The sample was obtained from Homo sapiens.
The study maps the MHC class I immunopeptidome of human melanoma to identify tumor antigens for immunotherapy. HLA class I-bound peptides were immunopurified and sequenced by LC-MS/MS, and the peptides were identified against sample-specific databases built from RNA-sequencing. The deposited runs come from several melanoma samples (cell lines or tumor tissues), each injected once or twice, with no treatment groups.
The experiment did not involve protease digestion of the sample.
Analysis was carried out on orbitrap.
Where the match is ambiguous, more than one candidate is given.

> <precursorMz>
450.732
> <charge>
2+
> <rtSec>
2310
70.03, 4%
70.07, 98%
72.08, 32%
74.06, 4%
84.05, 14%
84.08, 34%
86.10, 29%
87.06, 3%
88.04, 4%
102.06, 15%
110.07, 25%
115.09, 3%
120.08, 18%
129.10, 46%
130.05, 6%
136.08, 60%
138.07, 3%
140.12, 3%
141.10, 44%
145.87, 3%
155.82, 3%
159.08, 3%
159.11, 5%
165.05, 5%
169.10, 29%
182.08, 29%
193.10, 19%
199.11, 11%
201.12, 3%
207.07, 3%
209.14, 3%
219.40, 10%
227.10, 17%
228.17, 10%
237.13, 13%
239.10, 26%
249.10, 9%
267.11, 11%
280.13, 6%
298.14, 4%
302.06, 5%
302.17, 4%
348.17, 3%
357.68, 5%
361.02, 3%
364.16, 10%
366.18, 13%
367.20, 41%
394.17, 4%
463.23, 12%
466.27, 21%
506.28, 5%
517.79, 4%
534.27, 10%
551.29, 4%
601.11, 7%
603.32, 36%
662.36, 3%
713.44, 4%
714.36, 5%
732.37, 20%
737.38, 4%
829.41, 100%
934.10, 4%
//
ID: APEHVKGY
Probability: 99%
Modified residues: none | From protein: Transcription elongation factor SPT5 (SUPT5H, O00267) | Precursor neutral mass: 899.449 Da | Order not fixed by the main ion series: none
Peak labels: 70.07 immonium P | 72.08 immonium V | 84.05 immonium E-H2O | 84.08 immonium K-NH3 | 102.06 immonium E | 110.07 immonium H | 136.08 immonium Y | 141.10 a2 | 169.10 b2 | 182.08 y1 | 199.11 int. PE-CO | 209.14 int. HV-CO | 227.10 int. PE | 228.17 int. VK | 237.13 int. HV | 239.10 y2 | 249.10 int. EH-H2O | 267.11 int. EH | 280.13 b3-H2O | 298.14 b3 | 302.17 y5++ | 348.17 int. EHV-H2O | 357.68 y6-H2O++ | 364.16 int. PEH | 366.18 int. EHV | 367.20 y3 | 463.23 int. PEHV | 466.27 y4 | 534.27 b5 | 603.32 y5 | 662.36 b6 | 714.36 y6-H2O | 732.37 y6 | 829.41 y7